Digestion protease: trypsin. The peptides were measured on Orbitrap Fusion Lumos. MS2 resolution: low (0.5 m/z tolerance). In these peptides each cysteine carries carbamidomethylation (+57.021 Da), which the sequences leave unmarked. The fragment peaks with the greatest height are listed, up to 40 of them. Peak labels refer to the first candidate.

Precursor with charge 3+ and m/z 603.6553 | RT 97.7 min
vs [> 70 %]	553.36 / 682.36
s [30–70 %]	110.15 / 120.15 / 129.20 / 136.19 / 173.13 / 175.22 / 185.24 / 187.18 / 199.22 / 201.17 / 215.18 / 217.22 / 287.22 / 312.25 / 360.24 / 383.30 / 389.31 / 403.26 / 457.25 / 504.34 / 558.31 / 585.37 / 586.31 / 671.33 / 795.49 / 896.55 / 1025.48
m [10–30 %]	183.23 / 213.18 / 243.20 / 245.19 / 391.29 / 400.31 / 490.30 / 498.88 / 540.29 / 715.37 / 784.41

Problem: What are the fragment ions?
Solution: [(175.22, "y1 +R"), (312.25, "y2 +H"), (383.30, "y3 +A"), (553.36, "y5 +GL"), (682.36, "y6 +E"), (795.49, "y7 +L"), (896.55, "y8 +T"), (1025.48, "y9 +E"), (245.19, "b2 +PF"), (360.24, "b3 +D"), (558.31, "b5 +PT"), (671.33, "b6 +L"), (784.41, "b7 +L"), (540.29, "b5-H2O"), (498.88, "b9-H2O²⁺"), (217.22, "a2"), (457.25, "b4 or b8²⁺"), (110.15, "immonium H"), (120.15, "immonium F")]

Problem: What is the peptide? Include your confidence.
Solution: PFDPTLLETLEGLAHR, probability 0.99

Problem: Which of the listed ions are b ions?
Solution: b2, b3, b5, b6 and b7.

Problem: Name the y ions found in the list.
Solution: y1, y2, y3, y5, y6, y7, y8 and y9.